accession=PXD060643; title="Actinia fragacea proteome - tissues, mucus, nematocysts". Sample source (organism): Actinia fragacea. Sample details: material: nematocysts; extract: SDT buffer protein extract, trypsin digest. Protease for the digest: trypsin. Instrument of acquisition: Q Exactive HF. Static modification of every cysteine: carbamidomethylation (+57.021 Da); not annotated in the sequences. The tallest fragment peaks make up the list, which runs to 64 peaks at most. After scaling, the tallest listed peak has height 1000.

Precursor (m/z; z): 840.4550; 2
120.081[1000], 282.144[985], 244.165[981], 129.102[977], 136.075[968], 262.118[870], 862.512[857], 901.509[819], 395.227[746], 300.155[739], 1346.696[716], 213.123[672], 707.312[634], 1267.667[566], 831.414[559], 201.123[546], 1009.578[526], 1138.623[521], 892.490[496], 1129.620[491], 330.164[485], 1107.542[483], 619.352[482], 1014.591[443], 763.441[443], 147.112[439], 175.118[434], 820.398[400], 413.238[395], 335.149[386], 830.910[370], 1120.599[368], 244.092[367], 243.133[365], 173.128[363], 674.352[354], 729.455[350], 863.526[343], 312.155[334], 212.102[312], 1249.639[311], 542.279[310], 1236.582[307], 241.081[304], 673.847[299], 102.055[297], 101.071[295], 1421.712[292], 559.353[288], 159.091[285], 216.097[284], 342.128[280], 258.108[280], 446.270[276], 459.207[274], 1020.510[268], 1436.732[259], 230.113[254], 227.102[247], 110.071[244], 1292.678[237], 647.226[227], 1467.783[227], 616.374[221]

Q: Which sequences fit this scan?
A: {"(+42.01)-AVSLEEFPTHGLLPK": "99%"}

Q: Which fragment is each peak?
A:
102.055  E immonium
110.071  H immonium
120.081  F immonium
129.102  y1-H2O
147.112  y1
213.123  b2
244.165  y2
282.144  b3-H2O
300.155  b3
312.155  int SLE-H2O
330.164  int SLE
395.227  b4-H2O
413.238  b4
459.207  int SLEE
542.279  b5
619.352  int PTHGLL
862.512  y8
1009.578  y9
1138.623  y10
1267.667  y11
1436.732  b13
1467.783  y13

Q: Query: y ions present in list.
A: y1, y2, y8, y9, y10, y11 and y13.

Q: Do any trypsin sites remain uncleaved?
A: Zero.

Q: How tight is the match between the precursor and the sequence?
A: The theoretical m/z is 840.4538, which gives an error of +1.4 ppm.